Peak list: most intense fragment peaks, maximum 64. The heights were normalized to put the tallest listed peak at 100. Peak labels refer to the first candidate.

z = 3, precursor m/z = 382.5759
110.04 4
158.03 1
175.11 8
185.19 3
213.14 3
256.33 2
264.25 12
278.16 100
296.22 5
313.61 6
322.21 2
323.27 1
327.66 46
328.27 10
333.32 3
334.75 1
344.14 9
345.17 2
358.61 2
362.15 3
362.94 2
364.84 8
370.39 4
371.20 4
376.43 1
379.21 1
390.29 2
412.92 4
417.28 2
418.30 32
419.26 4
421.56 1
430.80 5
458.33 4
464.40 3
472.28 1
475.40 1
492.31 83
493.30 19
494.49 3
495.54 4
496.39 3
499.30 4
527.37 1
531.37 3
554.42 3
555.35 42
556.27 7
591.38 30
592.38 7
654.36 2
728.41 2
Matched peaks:
- 278.16: b2 2+
- 492.31: y4
- 327.66: b3 2+
- 555.35: b2
- 418.30: b1
- 591.38: y5
- 493.30: y4 iso1
- 364.84: y6 2+
- 175.11: y1
- 592.38: y5 iso1
- 556.27: b2 iso1
- 296.22: y5 2+
- 419.26: b1 iso1
- 110.04: imm. H
- 412.92: b5 2+
- 362.15: y3-NH3
- 322.21: y2
- 728.41: y6
Ranking:
- [+304.2071]-IHVLGFR [confident]
Modified residues: a TMTpro tag on the N-terminus
Calculated mass: 1144.7042 Da
Precursor error: +1.5 ppm
Cleavages seen: 5 of 6
Source protein: Interphotoreceptor matrix proteoglycan 1 (IMPG1, Q17R60)
Position in protein: 283-289
Taxon: Homo sapiens
Stretches of unproven order: L4-G5

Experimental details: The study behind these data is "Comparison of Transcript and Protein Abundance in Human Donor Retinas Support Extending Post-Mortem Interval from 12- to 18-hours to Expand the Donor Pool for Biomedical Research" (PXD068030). Taxon: Homo sapiens. Sample conditions: material: retina (macular punch inferior to fovea); mixed in multiplex: post-mortem interval 12 h and 18 h, 7 donors; fraction: high pH fraction 34% acetonitrile. Proteins were proteolysed with trypsin. MS instrument: Orbitrap Eclipse | fragmentation: CID. MS2 resolution: low (0.5 m/z tolerance).